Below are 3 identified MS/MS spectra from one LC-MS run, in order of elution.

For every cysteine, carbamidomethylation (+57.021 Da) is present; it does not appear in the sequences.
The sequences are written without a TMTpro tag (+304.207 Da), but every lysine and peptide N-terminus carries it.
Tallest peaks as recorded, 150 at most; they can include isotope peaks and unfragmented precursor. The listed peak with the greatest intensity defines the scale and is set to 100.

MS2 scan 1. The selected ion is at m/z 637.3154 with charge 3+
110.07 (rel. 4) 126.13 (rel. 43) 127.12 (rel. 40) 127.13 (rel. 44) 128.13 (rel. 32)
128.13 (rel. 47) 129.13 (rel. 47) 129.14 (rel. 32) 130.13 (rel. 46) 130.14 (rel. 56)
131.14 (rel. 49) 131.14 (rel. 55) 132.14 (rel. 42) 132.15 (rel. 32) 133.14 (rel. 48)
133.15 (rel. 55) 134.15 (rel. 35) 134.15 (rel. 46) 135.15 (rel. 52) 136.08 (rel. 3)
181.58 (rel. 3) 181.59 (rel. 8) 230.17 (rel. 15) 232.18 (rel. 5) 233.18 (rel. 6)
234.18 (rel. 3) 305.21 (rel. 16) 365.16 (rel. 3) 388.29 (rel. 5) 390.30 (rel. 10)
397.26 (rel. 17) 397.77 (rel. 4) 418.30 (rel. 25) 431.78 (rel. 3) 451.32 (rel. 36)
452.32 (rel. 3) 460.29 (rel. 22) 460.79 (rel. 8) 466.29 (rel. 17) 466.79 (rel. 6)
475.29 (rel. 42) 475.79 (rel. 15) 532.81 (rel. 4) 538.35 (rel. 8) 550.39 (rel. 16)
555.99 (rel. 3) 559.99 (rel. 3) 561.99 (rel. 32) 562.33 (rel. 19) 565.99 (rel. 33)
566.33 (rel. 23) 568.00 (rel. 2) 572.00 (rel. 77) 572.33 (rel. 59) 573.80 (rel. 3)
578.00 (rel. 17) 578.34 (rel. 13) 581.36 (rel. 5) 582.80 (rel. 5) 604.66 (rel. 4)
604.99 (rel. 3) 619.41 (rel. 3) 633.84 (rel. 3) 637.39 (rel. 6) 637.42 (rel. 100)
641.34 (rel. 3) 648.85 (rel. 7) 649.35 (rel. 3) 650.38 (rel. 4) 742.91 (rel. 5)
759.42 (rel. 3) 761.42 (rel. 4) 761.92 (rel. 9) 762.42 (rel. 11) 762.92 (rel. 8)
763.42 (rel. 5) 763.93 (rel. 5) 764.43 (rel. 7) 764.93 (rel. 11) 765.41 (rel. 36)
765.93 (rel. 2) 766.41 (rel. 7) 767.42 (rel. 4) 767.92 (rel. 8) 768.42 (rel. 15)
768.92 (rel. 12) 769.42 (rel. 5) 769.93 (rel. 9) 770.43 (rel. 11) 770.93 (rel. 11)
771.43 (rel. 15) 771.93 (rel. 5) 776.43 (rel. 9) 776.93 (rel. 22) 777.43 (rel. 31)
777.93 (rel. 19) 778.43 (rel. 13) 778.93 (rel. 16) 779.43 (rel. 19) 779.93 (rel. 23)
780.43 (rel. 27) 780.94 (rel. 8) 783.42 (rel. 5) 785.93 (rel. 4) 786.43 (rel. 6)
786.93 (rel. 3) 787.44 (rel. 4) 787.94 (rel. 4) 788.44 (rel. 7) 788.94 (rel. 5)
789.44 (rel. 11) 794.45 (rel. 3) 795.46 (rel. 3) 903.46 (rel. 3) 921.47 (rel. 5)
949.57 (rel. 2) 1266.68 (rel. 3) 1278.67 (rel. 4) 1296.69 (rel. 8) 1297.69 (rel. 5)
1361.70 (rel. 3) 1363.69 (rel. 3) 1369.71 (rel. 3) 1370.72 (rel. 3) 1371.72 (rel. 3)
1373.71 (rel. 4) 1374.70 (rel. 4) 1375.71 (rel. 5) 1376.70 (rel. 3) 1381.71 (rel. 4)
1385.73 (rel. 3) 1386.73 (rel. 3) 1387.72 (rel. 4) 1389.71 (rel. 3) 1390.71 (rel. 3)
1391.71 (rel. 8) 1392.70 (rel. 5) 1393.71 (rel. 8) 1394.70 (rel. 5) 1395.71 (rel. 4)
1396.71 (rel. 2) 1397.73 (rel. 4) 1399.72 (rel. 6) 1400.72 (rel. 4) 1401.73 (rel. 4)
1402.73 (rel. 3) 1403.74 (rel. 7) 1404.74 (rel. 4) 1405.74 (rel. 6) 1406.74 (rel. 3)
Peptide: IYS[Phospho]DSS[Phospho]SRVK
Match probability: 0.90
Could also be: IYS[Phospho]DSSS[Phospho]RVK (confidence 0.05)
Labelled peaks (best match): tag reporter = 130.14 | tag reporter = 131.14 | tag reporter = 133.15 | tag reporter = 135.15 | tag reporter = 131.14 | tag reporter = 133.14 | tag reporter = 129.13 | tag reporter = 128.13 | tag reporter = 130.13 | tag reporter = 134.15 | tag reporter = 127.13 | tag reporter = 126.13 | y6-H3PO4^2 = 475.29 | tag reporter = 132.14 | tag reporter = 127.12 | b4-H3PO4 = 765.41 | y1 = 451.32 | tag reporter = 134.15 | tag reporter = 128.13 | tag reporter = 129.14 | tag reporter = 132.15 | b1 = 418.30 | y4^2 = 397.26 | y2 = 550.39 | tag ion = 305.21 | y6-H3PO4^2 isotope = 475.79 | a1 = 390.30 | b4-H3PO4 isotope = 766.41 | b2 = 581.36 | y4^2 isotope = 397.77 | y7-H3PO4^2 = 532.81 | b4-H3PO4 2nd isotope = 767.42 | b3-H3PO4 = 650.38 | prec-H3PO4^3 = 604.66 | y5-H3PO4^2 = 431.78 | immonium Y = 136.08 | y1 isotope = 452.32 | prec-H3PO4^3 isotope = 604.99 | y6-H3PO4 = 949.57

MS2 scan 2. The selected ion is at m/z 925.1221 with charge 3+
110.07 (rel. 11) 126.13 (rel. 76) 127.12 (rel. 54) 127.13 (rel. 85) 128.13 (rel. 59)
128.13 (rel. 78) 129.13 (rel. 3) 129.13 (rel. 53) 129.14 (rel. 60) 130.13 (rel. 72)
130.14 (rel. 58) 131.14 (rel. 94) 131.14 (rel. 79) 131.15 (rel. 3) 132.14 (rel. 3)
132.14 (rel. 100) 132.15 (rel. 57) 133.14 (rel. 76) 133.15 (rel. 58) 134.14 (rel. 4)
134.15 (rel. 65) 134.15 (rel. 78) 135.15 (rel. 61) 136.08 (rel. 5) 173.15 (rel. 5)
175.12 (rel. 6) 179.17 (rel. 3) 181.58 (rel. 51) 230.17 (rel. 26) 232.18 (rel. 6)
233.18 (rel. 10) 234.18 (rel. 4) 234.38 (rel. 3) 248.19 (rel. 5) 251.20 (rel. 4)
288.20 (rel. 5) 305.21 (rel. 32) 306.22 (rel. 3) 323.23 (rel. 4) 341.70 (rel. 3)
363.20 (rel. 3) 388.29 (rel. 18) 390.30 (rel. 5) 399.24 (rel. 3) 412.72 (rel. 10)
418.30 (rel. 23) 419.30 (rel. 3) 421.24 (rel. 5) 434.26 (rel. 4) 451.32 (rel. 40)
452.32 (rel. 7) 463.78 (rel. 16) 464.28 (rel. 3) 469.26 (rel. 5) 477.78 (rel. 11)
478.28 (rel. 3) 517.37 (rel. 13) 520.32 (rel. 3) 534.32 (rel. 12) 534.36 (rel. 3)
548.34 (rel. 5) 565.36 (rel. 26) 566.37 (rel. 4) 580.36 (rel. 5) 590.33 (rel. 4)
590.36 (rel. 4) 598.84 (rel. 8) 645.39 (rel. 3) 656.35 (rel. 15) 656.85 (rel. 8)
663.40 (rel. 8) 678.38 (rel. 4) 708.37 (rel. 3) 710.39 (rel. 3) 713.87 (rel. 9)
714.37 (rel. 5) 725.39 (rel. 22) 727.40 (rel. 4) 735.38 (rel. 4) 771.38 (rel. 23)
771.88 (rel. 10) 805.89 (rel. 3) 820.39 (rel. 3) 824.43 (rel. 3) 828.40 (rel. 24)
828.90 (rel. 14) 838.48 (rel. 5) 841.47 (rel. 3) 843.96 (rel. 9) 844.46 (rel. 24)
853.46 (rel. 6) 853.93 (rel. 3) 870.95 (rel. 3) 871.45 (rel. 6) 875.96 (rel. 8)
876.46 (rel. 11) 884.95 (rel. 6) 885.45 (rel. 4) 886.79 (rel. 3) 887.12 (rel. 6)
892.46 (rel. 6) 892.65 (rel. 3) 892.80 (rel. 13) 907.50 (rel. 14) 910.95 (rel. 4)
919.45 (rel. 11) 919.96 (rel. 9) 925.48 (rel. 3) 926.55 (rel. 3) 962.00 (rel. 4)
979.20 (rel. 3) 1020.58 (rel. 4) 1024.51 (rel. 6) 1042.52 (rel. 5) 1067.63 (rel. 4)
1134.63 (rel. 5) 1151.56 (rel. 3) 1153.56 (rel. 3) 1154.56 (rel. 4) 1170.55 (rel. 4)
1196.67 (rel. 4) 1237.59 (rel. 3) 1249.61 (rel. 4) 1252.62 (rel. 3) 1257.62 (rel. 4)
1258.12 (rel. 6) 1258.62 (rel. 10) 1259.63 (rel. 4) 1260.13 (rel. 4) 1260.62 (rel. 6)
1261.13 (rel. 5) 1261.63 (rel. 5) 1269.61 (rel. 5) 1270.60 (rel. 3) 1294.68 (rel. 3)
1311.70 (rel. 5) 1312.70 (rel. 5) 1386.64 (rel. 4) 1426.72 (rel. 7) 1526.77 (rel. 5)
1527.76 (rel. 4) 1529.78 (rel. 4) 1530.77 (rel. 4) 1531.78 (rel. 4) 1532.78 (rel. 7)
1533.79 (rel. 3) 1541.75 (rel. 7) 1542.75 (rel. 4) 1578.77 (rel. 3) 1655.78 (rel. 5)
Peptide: ERHNIIEDDDNIS[Phospho]LCNK
Match probability: 0.99
Labelled peaks: tag reporter = 132.14 | tag reporter = 131.14 | tag reporter = 127.13 | tag reporter = 131.14 | tag reporter = 134.15 | tag reporter = 128.13 | tag reporter = 126.13 | tag reporter = 133.14 | tag reporter = 130.13 | tag reporter = 134.15 | tag reporter = 135.15 | tag reporter = 129.14 | tag reporter = 128.13 | tag reporter = 133.15 | tag reporter = 130.14 | tag reporter = 132.15 | tag reporter = 127.12 | tag reporter = 129.13 | y1 = 451.32 | tag ion = 305.21 | y2 = 565.36 | b11^2 = 828.40 | b10^2 = 771.38 | y3 = 725.39 | b8^2 = 656.35 | y5-H3PO4 = 907.50 | b11^2 isotope = 828.90 | prec-H3PO4^3 isotope = 892.80 | b6^2 = 534.32 | immonium H = 110.07 | prec-NH3^3 = 919.45 | b5^2 = 477.78 | b10^2 isotope = 771.88 | b4-NH3^2 = 412.72 | b9^2 = 713.87 | b8^2 isotope = 656.85 | b7^2 = 598.84 | y1 isotope = 452.32 | b10 = 1541.75 | b9 = 1426.72 | b12^2 = 884.95 | prec-H3PO4^3 = 892.46 | y4 = 838.48 | b4^2 = 421.24 | y2-NH3 = 548.34 | y7-H3PO4 = 1134.63 | b9^2 isotope = 714.37 | b8 = 1311.70 | b11 = 1655.78 | b8 isotope = 1312.70 | b5-NH3^2 = 469.26 | b12^2 isotope = 885.45 | b10 isotope = 1542.75 | y16^2 = 1170.55 | y2 isotope = 566.37 | b1 = 434.26 | y6-H3PO4 = 1020.58 | b2 = 590.36 | b6 = 1067.63 | tag reporter = 134.14 | b7 = 1196.67 | b7-NH3^2 = 590.33 | b8-NH3 = 1294.68 | b3-NH3 = 710.39 | b4-NH3 = 824.43 | b4 = 841.47 | tag reporter = 129.13 | tag reporter = 132.14 | tag reporter = 131.15 | tag ion isotope = 306.22 | int HNII = 478.28 | y3-NH3 = 708.37 | y3^2 = 363.20

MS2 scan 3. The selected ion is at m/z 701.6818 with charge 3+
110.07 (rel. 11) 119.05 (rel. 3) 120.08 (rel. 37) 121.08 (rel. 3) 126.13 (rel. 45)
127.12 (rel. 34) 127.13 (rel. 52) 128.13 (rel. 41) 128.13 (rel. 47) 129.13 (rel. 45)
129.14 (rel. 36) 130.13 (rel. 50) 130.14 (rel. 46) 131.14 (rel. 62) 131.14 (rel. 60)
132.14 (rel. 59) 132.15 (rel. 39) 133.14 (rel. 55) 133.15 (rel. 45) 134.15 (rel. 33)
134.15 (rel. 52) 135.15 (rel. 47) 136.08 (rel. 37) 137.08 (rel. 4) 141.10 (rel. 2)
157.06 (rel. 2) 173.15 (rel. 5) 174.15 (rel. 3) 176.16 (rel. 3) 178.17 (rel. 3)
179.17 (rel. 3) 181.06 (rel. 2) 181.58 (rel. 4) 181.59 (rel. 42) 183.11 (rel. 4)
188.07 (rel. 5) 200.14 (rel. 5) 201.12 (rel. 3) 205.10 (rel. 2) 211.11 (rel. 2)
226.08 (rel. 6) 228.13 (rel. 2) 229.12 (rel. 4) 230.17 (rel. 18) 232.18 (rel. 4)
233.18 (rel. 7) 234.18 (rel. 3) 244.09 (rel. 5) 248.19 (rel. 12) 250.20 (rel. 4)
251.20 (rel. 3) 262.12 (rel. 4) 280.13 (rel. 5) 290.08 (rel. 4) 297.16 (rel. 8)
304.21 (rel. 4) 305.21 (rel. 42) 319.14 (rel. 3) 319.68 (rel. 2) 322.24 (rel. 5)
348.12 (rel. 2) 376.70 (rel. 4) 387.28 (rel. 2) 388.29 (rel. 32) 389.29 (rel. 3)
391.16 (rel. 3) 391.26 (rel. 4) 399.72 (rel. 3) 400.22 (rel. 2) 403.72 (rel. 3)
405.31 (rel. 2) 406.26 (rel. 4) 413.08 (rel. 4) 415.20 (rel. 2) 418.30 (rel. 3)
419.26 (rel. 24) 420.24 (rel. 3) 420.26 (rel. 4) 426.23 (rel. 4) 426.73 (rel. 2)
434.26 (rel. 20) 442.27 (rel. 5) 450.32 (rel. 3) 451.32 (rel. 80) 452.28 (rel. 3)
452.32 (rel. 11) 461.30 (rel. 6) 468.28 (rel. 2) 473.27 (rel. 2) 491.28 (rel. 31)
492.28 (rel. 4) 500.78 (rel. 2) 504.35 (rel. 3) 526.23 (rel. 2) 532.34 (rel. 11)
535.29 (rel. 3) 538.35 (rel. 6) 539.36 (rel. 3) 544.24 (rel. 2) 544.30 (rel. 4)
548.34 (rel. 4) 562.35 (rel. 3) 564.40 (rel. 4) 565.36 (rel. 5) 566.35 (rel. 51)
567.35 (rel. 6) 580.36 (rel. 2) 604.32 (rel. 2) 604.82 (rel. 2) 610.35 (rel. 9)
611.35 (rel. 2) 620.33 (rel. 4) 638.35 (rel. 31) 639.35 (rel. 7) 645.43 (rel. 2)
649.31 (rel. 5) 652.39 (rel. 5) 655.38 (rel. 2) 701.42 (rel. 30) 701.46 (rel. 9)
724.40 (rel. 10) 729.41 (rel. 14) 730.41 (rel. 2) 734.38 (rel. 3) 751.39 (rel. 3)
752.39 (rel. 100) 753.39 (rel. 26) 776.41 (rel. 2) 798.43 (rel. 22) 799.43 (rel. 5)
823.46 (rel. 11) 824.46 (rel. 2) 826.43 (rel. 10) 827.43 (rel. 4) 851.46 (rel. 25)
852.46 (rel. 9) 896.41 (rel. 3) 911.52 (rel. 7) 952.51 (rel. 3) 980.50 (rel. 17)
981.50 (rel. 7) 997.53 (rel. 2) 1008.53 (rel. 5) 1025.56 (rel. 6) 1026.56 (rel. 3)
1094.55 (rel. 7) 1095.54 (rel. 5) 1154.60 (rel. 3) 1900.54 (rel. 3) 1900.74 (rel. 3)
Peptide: EGFNVENLS[Phospho]YDK
Match probability: 0.99
Labelled peaks: b4 = 752.39 | y1 = 451.32 | tag reporter = 131.14 | tag reporter = 131.14 | tag reporter = 132.14 | tag reporter = 133.14 | tag reporter = 127.13 | tag reporter = 134.15 | y2 = 566.35 | tag reporter = 130.13 | tag reporter = 135.15 | tag reporter = 128.13 | tag reporter = 130.14 | tag reporter = 126.13 | tag reporter = 133.15 | tag reporter = 129.13 | tag ion = 305.21 | tag reporter = 128.13 | tag reporter = 132.15 | immonium F = 120.08 | immonium Y = 136.08 | tag reporter = 129.14 | tag reporter = 127.12 | tag reporter = 134.15 | b2 = 491.28 | b3 = 638.35 | b4 isotope = 753.39 | b5 = 851.46 | y4-H3PO4 = 798.43 | b1 = 434.26 | b6 = 980.50 | y3 = 729.41 | y1 isotope = 452.32 | a5 = 823.46 | a4 = 724.40 | b5 isotope = 852.46 | a3 = 610.35 | y5-H3PO4 = 911.52 | b7 = 1094.55 | b6 isotope = 981.50 | b3 isotope = 639.35 | y2 isotope = 567.35 | int EN-H2O = 226.08 | y6-H3PO4 = 1025.56 | int EN = 244.09 | b7 isotope = 1095.54 | y4-H3PO4 isotope = 799.43 | int NL-CO = 200.14 | int FN = 262.12 | y2-H2O = 548.34 | b2 isotope = 492.28 | int VE = 229.12 | b3-H2O = 620.33 | immonium Y isotope = 137.08 | a1 = 406.26 | y4-H3PO4^2 = 399.72 | y7-H3PO4 = 1154.60 | y6-H3PO4 isotope = 1026.56 | int VE-CO = 201.12 | int GFN = 319.14 | immonium F isotope = 121.08 | y4 = 896.41 | b4-H2O = 734.38 | a6 = 952.51 | int NL = 228.13 | y3 isotope = 730.41 | b2-H2O = 473.27 | a5 isotope = 824.46 | int GF = 205.10 | int VE-H2O = 211.11 | a3 isotope = 611.35 | y4-H3PO4^2 isotope = 400.22

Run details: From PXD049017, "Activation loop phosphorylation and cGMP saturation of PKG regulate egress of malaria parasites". The sample material stems from Plasmodium falciparum 3D7. Sample conditions: strain: 3D7; material: schizonts; treatment: compound 2 for 2 h then washout for 15 min; extract: phosphopeptides (SMOAC TiO2 and Fe-NTA), high pH reversed-phase fraction; tmt mix: PKG-GFP control, pkg T695A and pkg T695E lines (rapamycin treated), 3 biological x 2 technical replicates; fraction: 4. The peptides result from digestion with trypsin. Note that the data were acquired on Orbitrap Eclipse with HCD fragmentation.